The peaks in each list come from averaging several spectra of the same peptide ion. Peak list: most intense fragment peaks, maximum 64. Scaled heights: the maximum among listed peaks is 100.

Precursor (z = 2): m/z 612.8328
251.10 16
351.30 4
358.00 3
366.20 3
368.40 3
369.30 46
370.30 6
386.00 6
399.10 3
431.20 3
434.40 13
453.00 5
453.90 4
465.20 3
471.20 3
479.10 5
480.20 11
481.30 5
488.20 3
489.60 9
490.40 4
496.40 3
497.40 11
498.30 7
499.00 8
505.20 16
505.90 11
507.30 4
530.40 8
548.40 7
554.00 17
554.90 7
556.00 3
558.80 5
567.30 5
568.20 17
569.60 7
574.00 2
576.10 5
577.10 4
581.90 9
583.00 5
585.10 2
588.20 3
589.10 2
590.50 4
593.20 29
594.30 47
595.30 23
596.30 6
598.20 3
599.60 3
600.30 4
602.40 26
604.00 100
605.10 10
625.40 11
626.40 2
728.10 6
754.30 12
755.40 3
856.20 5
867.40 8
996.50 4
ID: EVEIEQKPPR (99%)
Modifications: none
Formula: C53H89N15O18
Calculated monoisotopic mass: 1223.6510 Da
Cleavages seen: 6 of 9
Protein: RING-box protein pip1 (pip1, O13959)
Taxon: Schizosaccharomyces pombe
Residues whose order the peaks leave open: E1-V2, P8-R10
Fragment ions:
- 369.30: y3
- 497.40: y4
- 625.40: y5
- 754.30: y6
- 867.40: y7
- 434.40: y7²⁺
- 996.50: y8
- 499.00: y8²⁺
- 471.20: b4
- 600.30: b5
- 351.30: y3-H2O
- 480.20: y4-NH3
- 604.00: precursor-H2O²⁺
- 370.30: y3 13C
- 626.40: y5 13C
- 755.40: y6 13C

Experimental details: In terms of species, the sample is from Schizosaccharomyces pombe. Fragmentation was done with CID. Fragment m/z values are accurate only to about 0.5.